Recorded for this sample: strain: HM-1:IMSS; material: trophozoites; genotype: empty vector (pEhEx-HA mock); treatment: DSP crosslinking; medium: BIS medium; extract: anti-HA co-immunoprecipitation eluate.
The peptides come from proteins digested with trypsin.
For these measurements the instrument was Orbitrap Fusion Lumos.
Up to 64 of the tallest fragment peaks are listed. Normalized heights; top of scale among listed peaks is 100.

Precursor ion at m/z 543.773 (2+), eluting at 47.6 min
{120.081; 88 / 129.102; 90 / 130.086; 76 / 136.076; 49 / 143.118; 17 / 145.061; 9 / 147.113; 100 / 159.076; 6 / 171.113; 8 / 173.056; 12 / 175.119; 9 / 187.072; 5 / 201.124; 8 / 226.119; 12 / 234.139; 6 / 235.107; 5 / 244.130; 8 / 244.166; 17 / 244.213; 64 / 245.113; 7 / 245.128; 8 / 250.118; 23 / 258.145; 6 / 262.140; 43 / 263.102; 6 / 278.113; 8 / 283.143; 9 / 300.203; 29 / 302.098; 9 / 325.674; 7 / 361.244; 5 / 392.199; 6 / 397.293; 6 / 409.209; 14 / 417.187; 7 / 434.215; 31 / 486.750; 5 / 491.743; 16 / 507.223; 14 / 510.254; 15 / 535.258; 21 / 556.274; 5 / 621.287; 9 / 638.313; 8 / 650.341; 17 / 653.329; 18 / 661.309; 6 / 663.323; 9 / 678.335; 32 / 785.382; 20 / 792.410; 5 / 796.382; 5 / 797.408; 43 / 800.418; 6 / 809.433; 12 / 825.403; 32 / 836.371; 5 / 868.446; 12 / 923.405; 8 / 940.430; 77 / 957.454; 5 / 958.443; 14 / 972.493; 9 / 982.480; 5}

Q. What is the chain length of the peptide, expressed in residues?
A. 8 amino acid residues.

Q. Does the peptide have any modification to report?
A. None to report.

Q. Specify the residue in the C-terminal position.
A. It is lysine (K).

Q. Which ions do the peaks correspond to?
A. 147.113 y1 | 129.102 y1-H2O | 120.081 immonium F | 940.430 b7 | 130.086 y1-NH3 | 136.076 immonium Y | 262.140 y2 | 797.408 a6 | 678.335 b5 | 825.403 b6 | 434.215 b3 | 250.118 a2 | 535.258 parent-NH3^2 | 653.329 y5 | 650.341 a5 | 507.223 int. PFFD | 409.209 y3 | 809.433 y6 | 972.493 y7 | 244.130 y2-H2O | 923.405 b7-NH3 | 245.128 int. PF | 278.113 b2 | 417.187 b3-NH3 | 245.113 y2-NH3 | 263.102 int. FD | 392.199 int. PFF | 661.309 b5-NH3 | 486.750 y7^2 | 792.410 y6-NH3 | 556.274 y4 | 235.107 int. FD-CO

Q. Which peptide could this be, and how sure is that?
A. NYRPFFDK [99%]

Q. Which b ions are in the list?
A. b2, b3, b5, b6 and b7.